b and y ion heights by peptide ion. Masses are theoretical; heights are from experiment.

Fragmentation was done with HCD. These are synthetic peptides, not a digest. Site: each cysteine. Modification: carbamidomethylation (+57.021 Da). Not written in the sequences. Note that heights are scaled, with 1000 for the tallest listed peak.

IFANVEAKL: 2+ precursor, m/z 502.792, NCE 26
m/z: 132.102 | height: 40 | annotation: y1
m/z: 260.197 | height: 130 | annotation: y2
m/z: 261.160 | height: 620 | annotation: b2
m/z: 331.234 | height: 140 | annotation: y3
m/z: 332.197 | height: 90 | annotation: b3
m/z: 372.716 | height: 10 | annotation: y7^2
m/z: 437.245 | height: 20 | annotation: b8^2
m/z: 446.240 | height: 140 | annotation: b4
m/z: 460.277 | height: 120 | annotation: y4
m/z: 545.308 | height: 20 | annotation: b5
m/z: 559.345 | height: 80 | annotation: y5
m/z: 673.388 | height: 190 | annotation: y6
m/z: 744.425 | height: 1000 | annotation: y7
m/z: 873.483 | height: 10 | annotation: b8
m/z: 891.493 | height: 400 | annotation: y8

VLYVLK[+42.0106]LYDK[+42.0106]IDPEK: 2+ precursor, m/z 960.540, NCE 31
m/z: 147.113 | height: 80 | annotation: y1
m/z: 213.160 | height: 630 | annotation: b2
m/z: 276.155 | height: 60 | annotation: y2
m/z: 373.208 | height: 980 | annotation: y3
m/z: 376.223 | height: 1000 | annotation: b3
m/z: 475.292 | height: 280 | annotation: b4
m/z: 488.235 | height: 410 | annotation: y4
m/z: 588.376 | height: 120 | annotation: b5
m/z: 601.319 | height: 130 | annotation: y5
m/z: 666.856 | height: 50 | annotation: y10^2
m/z: 723.398 | height: 30 | annotation: y11^2
m/z: 758.481 | height: 200 | annotation: b6
m/z: 771.425 | height: 260 | annotation: y6
m/z: 871.565 | height: 70 | annotation: b7
m/z: 886.452 | height: 330 | annotation: y7
m/z: 1049.515 | height: 820 | annotation: y8
m/z: 1162.599 | height: 830 | annotation: y9
m/z: 1332.705 | height: 620 | annotation: y10
m/z: 1445.789 | height: 510 | annotation: y11
m/z: 1544.857 | height: 160 | annotation: y12
m/z: 1707.920 | height: 60 | annotation: y13

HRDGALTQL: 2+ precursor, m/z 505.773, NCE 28
m/z: 132.102 | height: 110 | annotation: y1
m/z: 260.160 | height: 220 | annotation: y2
m/z: 269.130 | height: 40 | annotation: b5^2
m/z: 294.167 | height: 70 | annotation: b2
m/z: 325.672 | height: 240 | annotation: b6^2
m/z: 361.208 | height: 120 | annotation: y3
m/z: 376.196 | height: 450 | annotation: b7^2
m/z: 409.194 | height: 40 | annotation: b3
m/z: 440.225 | height: 1000 | annotation: b8^2
m/z: 466.216 | height: 20 | annotation: b4
m/z: 537.253 | height: 220 | annotation: b5
m/z: 650.337 | height: 700 | annotation: b6
m/z: 751.385 | height: 500 | annotation: b7
m/z: 873.479 | height: 40 | annotation: y8
m/z: 879.443 | height: 170 | annotation: b8

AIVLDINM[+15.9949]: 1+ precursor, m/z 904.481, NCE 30
m/z: 166.053 | height: 220 | annotation: y1
m/z: 185.128 | height: 630 | annotation: b2
m/z: 280.096 | height: 820 | annotation: y2
m/z: 284.197 | height: 1000 | annotation: b3
m/z: 393.180 | height: 210 | annotation: y3
m/z: 397.281 | height: 180 | annotation: b4
m/z: 508.207 | height: 100 | annotation: y4
m/z: 512.308 | height: 820 | annotation: b5
m/z: 621.291 | height: 100 | annotation: y5
m/z: 625.392 | height: 110 | annotation: b6

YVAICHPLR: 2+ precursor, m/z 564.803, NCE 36
m/z: 175.119 | height: 170 | annotation: y1
m/z: 261.661 | height: 30 | annotation: y4^2
m/z: 263.139 | height: 380 | annotation: b2
m/z: 288.203 | height: 20 | annotation: y2
m/z: 334.176 | height: 170 | annotation: b3
m/z: 341.676 | height: 110 | annotation: y5^2
m/z: 385.256 | height: 290 | annotation: y3
m/z: 398.218 | height: 50 | annotation: y6^2
m/z: 433.737 | height: 100 | annotation: y7^2
m/z: 483.271 | height: 20 | annotation: y8^2
m/z: 522.315 | height: 200 | annotation: y4
m/z: 682.345 | height: 470 | annotation: y5
m/z: 795.429 | height: 250 | annotation: y6
m/z: 866.466 | height: 1000 | annotation: y7
m/z: 965.535 | height: 80 | annotation: y8

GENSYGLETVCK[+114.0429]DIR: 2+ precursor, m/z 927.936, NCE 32
m/z: 175.119 | height: 130 | annotation: y1
m/z: 187.071 | height: 170 | annotation: b2
m/z: 288.203 | height: 560 | annotation: y2
m/z: 301.114 | height: 80 | annotation: b3
m/z: 388.146 | height: 160 | annotation: b4
m/z: 403.230 | height: 80 | annotation: y3
m/z: 551.210 | height: 30 | annotation: b5
m/z: 608.231 | height: 20 | annotation: b6
m/z: 645.368 | height: 90 | annotation: y4
m/z: 652.835 | height: 30 | annotation: y10^2
m/z: 721.315 | height: 20 | annotation: b7
m/z: 734.367 | height: 30 | annotation: y11^2
m/z: 805.398 | height: 480 | annotation: y5
m/z: 904.467 | height: 290 | annotation: y6
m/z: 1005.515 | height: 690 | annotation: y7
m/z: 1134.557 | height: 800 | annotation: y8
m/z: 1247.641 | height: 270 | annotation: y9
m/z: 1304.663 | height: 1000 | annotation: y10
m/z: 1467.726 | height: 240 | annotation: y11
m/z: 1554.758 | height: 70 | annotation: y12
m/z: 1668.801 | height: 20 | annotation: y13

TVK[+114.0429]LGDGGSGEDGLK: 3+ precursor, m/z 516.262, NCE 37
m/z: 147.113 | height: 450 | annotation: y1
m/z: 201.123 | height: 360 | annotation: b2
m/z: 222.134 | height: 20 | annotation: b3^2
m/z: 260.197 | height: 130 | annotation: y2
m/z: 317.218 | height: 800 | annotation: y3
m/z: 353.174 | height: 70 | annotation: y7^2
m/z: 432.245 | height: 540 | annotation: y4
m/z: 443.261 | height: 220 | annotation: b3
m/z: 496.220 | height: 20 | annotation: y11^2
m/z: 556.345 | height: 40 | annotation: b4
m/z: 561.288 | height: 260 | annotation: y5
m/z: 618.309 | height: 1000 | annotation: y6
m/z: 673.831 | height: 40 | annotation: y13^2
m/z: 705.341 | height: 490 | annotation: y7
m/z: 723.365 | height: 20 | annotation: y14^2
m/z: 728.394 | height: 20 | annotation: b6
m/z: 762.363 | height: 250 | annotation: y8
m/z: 819.384 | height: 480 | annotation: y9
m/z: 934.411 | height: 150 | annotation: y10
m/z: 991.433 | height: 640 | annotation: y11
m/z: 1104.517 | height: 190 | annotation: y12